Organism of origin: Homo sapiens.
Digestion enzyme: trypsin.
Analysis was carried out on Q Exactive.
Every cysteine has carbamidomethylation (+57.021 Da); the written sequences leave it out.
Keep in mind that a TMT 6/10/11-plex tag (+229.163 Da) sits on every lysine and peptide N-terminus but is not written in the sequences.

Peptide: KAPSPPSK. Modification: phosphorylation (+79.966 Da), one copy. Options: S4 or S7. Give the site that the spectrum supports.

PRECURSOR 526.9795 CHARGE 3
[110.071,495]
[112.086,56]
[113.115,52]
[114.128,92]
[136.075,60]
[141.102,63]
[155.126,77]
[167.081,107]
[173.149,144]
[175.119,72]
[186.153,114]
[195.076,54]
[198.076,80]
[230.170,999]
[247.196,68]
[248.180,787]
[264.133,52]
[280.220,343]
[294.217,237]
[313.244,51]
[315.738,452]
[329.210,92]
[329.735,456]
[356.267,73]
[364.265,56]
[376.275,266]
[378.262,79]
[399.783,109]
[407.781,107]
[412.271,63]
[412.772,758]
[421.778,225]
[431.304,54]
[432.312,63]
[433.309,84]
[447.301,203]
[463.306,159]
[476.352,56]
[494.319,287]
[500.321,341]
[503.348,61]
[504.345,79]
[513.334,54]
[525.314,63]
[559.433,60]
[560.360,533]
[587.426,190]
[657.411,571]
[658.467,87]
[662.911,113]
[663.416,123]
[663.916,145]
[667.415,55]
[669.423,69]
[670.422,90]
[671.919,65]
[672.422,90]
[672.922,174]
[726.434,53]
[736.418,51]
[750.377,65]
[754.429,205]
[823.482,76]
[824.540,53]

KAPS[+79.9663]PPSK, modified at S4. Ion evidence (y2+ at 463.306, y3+ at 560.360 and y4+ at 657.411) fits S4, not S7.

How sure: 0.99
Fragment matches:
y1+ 376.28
y2+ 463.31
y3+ 560.36
y4+ 657.41
y4++ 329.21
b1+ 587.43
b1++ 294.22
b2+ 658.47
b2++ 329.74
b3++ 378.26
y5-H3PO4+ 726.43
y6-H3PO4+ 823.48
b4-H3PO4+ 824.54
b4-H3PO4++ 412.77
a1+ 559.43
precursor-H3PO4+++ 494.32
whole tag 230.17